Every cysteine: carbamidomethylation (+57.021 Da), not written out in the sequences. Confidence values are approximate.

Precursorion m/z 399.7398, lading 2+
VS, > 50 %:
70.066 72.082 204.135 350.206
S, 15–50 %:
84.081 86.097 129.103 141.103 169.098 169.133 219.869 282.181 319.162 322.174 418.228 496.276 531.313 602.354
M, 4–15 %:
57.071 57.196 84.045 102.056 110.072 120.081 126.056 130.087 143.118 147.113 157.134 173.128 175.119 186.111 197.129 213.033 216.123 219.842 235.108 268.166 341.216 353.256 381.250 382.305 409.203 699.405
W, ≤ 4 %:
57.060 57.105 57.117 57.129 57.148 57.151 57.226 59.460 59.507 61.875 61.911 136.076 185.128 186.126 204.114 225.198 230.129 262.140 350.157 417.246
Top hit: VPAIVDGK
Match confidence: confident
Next best: none
Mods: none
Formula: C36H63N9O11
Bonds covered: 7 of 7
Protein: Glutathione S transferase T1 (GstT1, Q7K0B6)
Position in protein: 56-63
Fragment assignments: 147.11: y1+; 204.14: y2+; 319.16: y3+; 418.23: y4+; 531.31: y5+; 602.35: y6+; 699.41: y7+; 350.21: y7++; 197.13: b2+; 268.17: b3+; 381.25: b4+; 129.10: y1-H2O+; 130.09: y1-NH3+; 169.13: a2+; 353.26: a4+; 141.10: internal PA-CO; 157.13: internal AI-CO; 169.10: internal PA; 185.13: internal AI; 282.18: internal PAI; 496.28: internal PAIVD; 70.07: immonium P; 72.08: immonium V; 84.08: immonium K-NH3; 86.10: immonium L/I

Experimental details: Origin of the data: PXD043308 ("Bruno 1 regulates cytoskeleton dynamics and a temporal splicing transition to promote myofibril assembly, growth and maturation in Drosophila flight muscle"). Sample organism: Drosophila melanogaster. Recorded for this sample: material: flight muscle. The proteins underwent trypsin digestion. The peptide ions were fragmented by HCD; the mass spectrometer was Q Exactive HF.